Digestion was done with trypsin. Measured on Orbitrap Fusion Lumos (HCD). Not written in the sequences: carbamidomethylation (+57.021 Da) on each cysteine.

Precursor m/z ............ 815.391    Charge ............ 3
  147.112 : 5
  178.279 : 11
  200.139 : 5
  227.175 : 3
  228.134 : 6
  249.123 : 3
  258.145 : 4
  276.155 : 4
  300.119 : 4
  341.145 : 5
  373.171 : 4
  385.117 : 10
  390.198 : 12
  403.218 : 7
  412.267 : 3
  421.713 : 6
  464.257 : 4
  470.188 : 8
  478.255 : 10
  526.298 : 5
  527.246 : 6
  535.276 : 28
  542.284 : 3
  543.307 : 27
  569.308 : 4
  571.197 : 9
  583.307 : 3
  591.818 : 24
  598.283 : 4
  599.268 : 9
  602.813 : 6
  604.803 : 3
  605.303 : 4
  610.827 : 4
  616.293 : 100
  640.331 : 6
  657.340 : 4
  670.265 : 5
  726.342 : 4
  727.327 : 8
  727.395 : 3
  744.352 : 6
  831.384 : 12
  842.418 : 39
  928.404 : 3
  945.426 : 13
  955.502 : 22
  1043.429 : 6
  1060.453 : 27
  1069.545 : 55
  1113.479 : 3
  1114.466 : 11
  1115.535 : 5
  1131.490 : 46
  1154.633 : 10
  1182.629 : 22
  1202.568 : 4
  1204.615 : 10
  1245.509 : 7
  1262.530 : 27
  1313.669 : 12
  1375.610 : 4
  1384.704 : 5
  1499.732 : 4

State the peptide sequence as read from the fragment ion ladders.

Precursor record: m/z 815.391 | charge 3+ | neutral mass 2443.151 Da.

y series (read from the C-terminus; start 19.018, water plus a proton):
y1 147.112: +128.094 = K
y2 276.155: +129.043 = E
y3 390.198: +114.043 = N
y5 616.293: +226.095 = maybe E + P; order not shown
y6 744.352: +128.059 = Q
y7 831.384: +87.032 = S
y8 945.426: +114.042 = N
y9 1060.453: +115.027 = D
y10 1131.490: +71.037 = A
y11 1262.530: +131.040 = M
y12 1375.610: +113.080 = L/I
What is left from the last y ion to MH+: 1068.55 = an unread stretch

b-ion series, N-terminus onward, starting at 1.007 (a proton):
b 412.267: +411.260 = an unread stretch
b 543.307: +131.040 = M
b 727.395: +184.088 = maybe P + S; order not shown
b 842.418: +115.023 = D
b 955.502: +113.084 = L/I
b 1069.545: +114.043 = N
b 1182.629: +113.084 = L/I
b 1313.669: +131.040 = M
b 1384.704: +71.035 = A
b 1499.732: +115.028 = D

From these steps alone: <gap 411.260>M<gap 184.088>DLNLMADNSQ<gap 226.095>NEK. L is written for L/I.

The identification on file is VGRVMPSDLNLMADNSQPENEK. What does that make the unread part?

411.260 = VGRV (calculated 411.259)
184.088 = PS (calculated 184.085)
226.095 = PE (calculated 226.095)
The whole peptide comes to 2443.147 Da, against 2443.151 measured.

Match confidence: 99%
Labelled peaks: {"y1": 147.112, "y2": 276.155, "y3": 390.198, "y5": 616.293, "y6": 744.352, "y7": 831.384, "y8": 945.426, "y9": 1060.453, "y10": 1131.490, "y11": 1262.530, "y12": 1375.610, "b4": 412.267, "b5": 543.307, "b7": 727.395, "b8": 842.418, "b8++": 421.713, "b9": 955.502, "b9++": 478.255, "b10": 1069.545, "b10++": 535.276, "b11": 1182.629, "b11++": 591.818, "b12": 1313.669, "b12++": 657.340, "b13": 1384.704, "b14": 1499.732, "y2-H2O": 258.145, "y3-NH3": 373.171, "y5-H2O": 598.283, "y5-NH3": 599.268, "y6-H2O": 726.342, "y6-NH3": 727.327, "y8-NH3": 928.404, "y9-NH3": 1043.429, "y10-H2O": 1113.479, "y10-NH3": 1114.466, "y11-NH3": 1245.509, "b11-NH3++": 583.307, "a11": 1154.633, "int. LN-CO": 200.139, "int. LN": 228.134, "int. PSD": 300.119, "int. PEN": 341.145, "int. PENE": 470.188, "int. PSDLN": 527.246, "int. PSDLNL": 640.331}